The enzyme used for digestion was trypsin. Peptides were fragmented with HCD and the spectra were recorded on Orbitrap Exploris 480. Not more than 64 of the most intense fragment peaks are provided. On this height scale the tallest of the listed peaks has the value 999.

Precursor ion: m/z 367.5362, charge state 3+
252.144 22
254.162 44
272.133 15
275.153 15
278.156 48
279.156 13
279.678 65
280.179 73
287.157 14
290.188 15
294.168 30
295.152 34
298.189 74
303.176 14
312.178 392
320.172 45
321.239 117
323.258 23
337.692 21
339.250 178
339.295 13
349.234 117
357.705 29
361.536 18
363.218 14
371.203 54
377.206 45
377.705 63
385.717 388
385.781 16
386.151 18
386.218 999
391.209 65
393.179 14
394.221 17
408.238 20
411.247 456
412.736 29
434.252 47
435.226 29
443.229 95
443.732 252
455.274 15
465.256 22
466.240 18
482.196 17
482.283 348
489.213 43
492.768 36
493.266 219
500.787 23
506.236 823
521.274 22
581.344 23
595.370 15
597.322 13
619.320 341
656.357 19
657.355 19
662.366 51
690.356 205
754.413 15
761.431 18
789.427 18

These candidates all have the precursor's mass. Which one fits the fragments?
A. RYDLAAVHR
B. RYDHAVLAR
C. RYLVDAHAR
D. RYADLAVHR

Option D. How many b and y ions match? 7 for A, 1 for B, 1 for C and 11 for D.

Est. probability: 99%
Identified fragments: y2 +HR = 312.18 | y3 +V = 411.25 | y4 +A = 482.28 | y5 +L = 595.37 | y5^2 = 298.19 | b2 +RY = 320.17 | b3 +A = 391.21 | b4 +D = 506.24 | b5 +L = 619.32 | b6 +A = 690.36 | b7 +V = 789.43 | y2-18 = 294.17 | y2-17 = 295.15 | y3-17 = 394.22 | y4-17 = 465.26 | b4-17 = 489.21 | a3 = 363.22 | a6 = 662.37 | a7 = 761.43 | precursor-18^3 = 361.54